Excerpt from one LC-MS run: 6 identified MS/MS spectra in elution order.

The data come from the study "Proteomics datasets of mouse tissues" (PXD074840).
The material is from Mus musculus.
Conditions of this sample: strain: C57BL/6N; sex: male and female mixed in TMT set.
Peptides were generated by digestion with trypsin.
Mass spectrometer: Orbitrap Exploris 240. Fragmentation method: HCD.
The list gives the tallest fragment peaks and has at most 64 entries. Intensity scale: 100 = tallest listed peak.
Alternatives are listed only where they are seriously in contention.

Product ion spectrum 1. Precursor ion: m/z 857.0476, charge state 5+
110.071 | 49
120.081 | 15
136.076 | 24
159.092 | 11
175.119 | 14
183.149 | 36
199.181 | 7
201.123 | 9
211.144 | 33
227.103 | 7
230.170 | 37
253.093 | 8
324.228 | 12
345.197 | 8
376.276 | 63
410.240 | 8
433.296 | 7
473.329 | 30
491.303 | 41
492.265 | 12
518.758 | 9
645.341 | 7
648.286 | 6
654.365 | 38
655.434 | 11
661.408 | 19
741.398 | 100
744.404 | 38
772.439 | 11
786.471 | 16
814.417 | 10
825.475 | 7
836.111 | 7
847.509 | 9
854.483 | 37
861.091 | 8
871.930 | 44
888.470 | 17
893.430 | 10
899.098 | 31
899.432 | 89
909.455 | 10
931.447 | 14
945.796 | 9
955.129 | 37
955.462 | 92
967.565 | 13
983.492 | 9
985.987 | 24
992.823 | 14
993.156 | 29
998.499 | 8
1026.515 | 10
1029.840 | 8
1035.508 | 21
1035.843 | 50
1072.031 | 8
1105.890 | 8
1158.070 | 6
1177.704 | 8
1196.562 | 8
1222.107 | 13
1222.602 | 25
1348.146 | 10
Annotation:
376.276 → y(1)
491.303 → y(2)
654.365 → y(3)
741.398 → y(4)
854.483 → y(5)
967.565 → y(6)
1177.704 → y(8)
345.197 → b(1)
492.265 → b(2)
888.470 → b(6)
814.417 → b(13)^2
871.930 → b(14)^2
985.987 → b(16)^2
1072.031 → b(18)^2
1158.070 → b(20)^2
1222.107 → b(21)^2
1348.146 → b(23)^2
899.098 → b(23)^3
931.447 → b(24)^3
955.129 → b(25)^3
992.823 → b(26)^3
1035.508 → b(27)^3
183.149 → int(PI-CO)
201.123 → int(IS)
211.144 → int(PI)
253.093 → int(HD)
324.228 → int(PLL)
410.240 → int(PALQ)
110.071 → H immonium
120.081 → F immonium
136.076 → Y immonium
230.170 → whole tag
899.432 → b(23)^3 isotope
955.462 → b(25)^3 isotope
993.156 → b(26)^3 isotope
1035.843 → b(27)^3 isotope
1222.602 → b(21)^2 isotope
Assignment: (tmt)-DFPIAN(deam)GDRQSPVDIDTATAQHDPALQPLLISYDK(tmt) (good)

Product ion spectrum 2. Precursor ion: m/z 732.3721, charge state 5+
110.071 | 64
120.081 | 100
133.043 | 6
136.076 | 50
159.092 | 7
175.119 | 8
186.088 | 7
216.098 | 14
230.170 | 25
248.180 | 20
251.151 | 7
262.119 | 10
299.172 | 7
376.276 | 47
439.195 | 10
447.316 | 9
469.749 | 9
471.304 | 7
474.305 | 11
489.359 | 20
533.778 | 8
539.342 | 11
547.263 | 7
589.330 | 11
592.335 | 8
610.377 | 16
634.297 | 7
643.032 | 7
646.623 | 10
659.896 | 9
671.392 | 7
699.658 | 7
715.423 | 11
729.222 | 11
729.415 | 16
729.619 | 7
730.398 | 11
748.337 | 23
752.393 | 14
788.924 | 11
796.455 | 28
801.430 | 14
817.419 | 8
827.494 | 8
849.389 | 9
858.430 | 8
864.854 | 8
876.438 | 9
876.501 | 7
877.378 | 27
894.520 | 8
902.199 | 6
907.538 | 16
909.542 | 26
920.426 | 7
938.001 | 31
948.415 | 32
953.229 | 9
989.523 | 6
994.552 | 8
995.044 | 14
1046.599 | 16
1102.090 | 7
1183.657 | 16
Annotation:
376.276 → y(1)
539.342 → y(2)
610.377 → y(3)
796.455 → y(4)
909.542 → y(5)
1046.599 → y(6)
1183.657 → y(7)
592.335 → y(7)^2
788.924 → y(10)^2
938.001 → y(13)^2
994.552 → y(14)^2
1102.090 → y(16)^2
547.263 → b(4)
634.297 → b(5)
748.337 → b(6)
877.378 → b(7)
439.195 → b(7)^2
948.415 → b(8)
849.389 → a(7)
920.426 → a(8)
186.088 → int(GQ)
216.098 → int(SQ)
251.151 → int(HL)
262.119 → int(GGF)
299.172 → int(QIG)
110.071 → H immonium
120.081 → F immonium
136.076 → Y immonium
159.092 → W immonium
230.170 → whole tag
Assignment: FRQDSNEAVGGFFSQIGQLYMVHHLWAYK(tmt) (firm)

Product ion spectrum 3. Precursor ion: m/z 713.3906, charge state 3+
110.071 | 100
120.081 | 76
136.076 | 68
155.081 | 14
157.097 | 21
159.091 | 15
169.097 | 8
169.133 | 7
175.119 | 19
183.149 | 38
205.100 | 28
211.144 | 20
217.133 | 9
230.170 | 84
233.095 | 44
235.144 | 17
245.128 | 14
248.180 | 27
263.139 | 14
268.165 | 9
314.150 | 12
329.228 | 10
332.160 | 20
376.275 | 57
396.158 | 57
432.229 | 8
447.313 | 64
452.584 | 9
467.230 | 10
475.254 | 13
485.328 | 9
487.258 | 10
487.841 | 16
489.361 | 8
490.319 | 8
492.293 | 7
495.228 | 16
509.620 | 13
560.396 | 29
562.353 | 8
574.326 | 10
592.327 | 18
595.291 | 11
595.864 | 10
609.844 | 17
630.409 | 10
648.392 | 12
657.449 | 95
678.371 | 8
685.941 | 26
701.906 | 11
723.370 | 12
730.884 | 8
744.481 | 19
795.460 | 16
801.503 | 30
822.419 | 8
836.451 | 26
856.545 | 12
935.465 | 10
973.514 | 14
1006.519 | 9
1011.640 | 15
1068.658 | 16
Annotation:
376.275 → y(1)
447.313 → y(2)
560.396 → y(3)
657.449 → y(4)
329.228 → y(4)^2
744.481 → y(5)
801.503 → y(6)
1011.640 → y(8)
1068.658 → y(9)
233.095 → b(2)
396.158 → b(3)
495.228 → b(4)
205.100 → a(2)
467.230 → a(4)
155.081 → int(GP)
183.149 → int(IP-CO)
211.144 → int(IP)
217.133 → int(PF-CO)
235.144 → int(YV-CO)
245.128 → int(PF)
263.139 → int(YV)
268.165 → int(GPL)
314.150 → int(PFS-H2O)
332.160 → int(PFS)
120.081 → F immonium
136.076 → Y immonium
230.170 → whole tag
Assignment: TMYVIPFSMGPLGSPLAK(tmt) (firm)

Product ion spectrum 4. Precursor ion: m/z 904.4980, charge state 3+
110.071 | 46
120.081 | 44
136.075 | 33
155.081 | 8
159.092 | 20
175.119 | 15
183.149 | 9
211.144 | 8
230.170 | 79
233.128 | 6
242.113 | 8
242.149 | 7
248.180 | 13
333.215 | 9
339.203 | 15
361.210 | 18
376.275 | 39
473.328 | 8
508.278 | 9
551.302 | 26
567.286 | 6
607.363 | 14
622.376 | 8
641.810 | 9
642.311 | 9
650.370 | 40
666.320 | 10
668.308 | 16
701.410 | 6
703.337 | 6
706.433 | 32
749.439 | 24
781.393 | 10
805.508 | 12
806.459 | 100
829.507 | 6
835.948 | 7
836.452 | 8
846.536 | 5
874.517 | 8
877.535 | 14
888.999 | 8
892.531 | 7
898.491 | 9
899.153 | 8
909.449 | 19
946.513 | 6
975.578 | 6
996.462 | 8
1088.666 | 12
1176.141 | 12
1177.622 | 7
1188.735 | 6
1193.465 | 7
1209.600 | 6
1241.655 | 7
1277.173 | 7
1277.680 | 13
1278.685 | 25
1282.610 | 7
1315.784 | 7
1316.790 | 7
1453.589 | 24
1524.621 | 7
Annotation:
376.275 → y(1)
846.536 → y(5)
975.578 → y(6)
1088.666 → y(7)
1315.784 → y(9)
361.210 → b(1)
508.278 → b(2)
668.308 → b(3)
781.393 → b(4)
909.449 → b(5)
1282.610 → b(9)
829.507 → y(5)-NH3
706.433 → y(10)-NH3^2
333.215 → a(1)
898.491 → parent-NH3^3
120.081 → F immonium
230.170 → whole tag
1316.790 → y(9) isotope
Assignment: (tmt)-MFC(cam)LQSSQALQVLENSLRK(tmt) as its M+1 isotope (firm)

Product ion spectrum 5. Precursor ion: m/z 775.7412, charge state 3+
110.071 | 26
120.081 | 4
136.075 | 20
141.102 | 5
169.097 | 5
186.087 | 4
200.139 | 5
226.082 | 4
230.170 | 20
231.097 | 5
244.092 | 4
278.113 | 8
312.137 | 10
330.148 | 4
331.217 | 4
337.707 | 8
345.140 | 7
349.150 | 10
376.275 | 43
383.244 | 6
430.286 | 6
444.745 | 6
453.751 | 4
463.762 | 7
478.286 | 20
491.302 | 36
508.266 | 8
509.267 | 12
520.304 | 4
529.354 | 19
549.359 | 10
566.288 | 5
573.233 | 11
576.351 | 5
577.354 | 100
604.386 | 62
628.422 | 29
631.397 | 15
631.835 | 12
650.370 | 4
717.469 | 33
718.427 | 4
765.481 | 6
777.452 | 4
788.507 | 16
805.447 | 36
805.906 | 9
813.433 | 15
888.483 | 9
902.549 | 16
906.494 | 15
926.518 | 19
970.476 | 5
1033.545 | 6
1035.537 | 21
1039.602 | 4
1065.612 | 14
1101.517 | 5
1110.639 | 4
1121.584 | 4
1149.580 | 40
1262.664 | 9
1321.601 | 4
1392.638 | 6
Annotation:
508.266 → y(3)
970.476 → y(7)
1101.517 → y(8)
1321.601 → y(10)
1392.638 → y(11)
430.286 → b(2)
529.354 → b(3)
628.422 → b(4)
765.481 → b(5)
383.244 → b(5)^2
110.071 → H immonium
120.081 → F immonium
136.075 → Y immonium
230.170 → whole tag
Assignment: (tmt)-SIVVHPAAGYMFLSDWFR (good)

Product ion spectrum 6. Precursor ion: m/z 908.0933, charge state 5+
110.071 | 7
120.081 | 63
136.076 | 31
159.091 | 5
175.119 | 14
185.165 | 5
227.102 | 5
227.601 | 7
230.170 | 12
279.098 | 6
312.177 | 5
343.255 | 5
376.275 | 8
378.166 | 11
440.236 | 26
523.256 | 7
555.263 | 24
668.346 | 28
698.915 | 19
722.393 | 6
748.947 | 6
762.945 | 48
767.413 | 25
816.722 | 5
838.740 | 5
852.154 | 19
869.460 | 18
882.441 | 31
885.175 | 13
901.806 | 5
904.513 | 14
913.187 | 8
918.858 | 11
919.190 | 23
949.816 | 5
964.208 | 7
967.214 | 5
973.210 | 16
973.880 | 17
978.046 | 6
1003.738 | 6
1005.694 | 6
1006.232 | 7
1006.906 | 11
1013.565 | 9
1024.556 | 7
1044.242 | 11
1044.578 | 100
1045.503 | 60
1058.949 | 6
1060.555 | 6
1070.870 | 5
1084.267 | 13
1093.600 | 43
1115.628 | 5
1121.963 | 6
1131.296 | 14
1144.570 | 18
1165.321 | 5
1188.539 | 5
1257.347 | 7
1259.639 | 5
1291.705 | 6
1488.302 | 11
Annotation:
175.119 → y(1)
312.177 → y(2)
440.236 → y(3)
555.263 → y(4)
668.346 → y(5)
767.413 → y(6)
882.441 → y(7)
1045.503 → y(8)
523.256 → y(8)^2
1144.570 → y(9)
343.255 → b(1)
722.393 → b(4)
869.460 → b(5)
698.915 → b(8)^2
762.945 → b(9)^2
904.513 → b(11)^2
978.046 → b(12)^2
1013.565 → b(13)^2
852.154 → b(16)^3
885.175 → b(17)^3
918.858 → b(18)^3
973.210 → b(19)^3
1006.232 → b(20)^3
1044.578 → b(21)^3
1093.600 → b(22)^3
1131.296 → b(23)^3
279.098 → int(YD)
378.166 → int(YVD)
110.071 → H immonium
120.081 → F immonium
136.076 → Y immonium
159.091 → W immonium
230.170 → whole tag
919.190 → b(18)^3 isotope
Assignment: (tmt)-LYSEFLGK(tmt)QPWFAGNK(tmt)VTYVDFLVYDVLDQHR as its M+1 isotope (firm)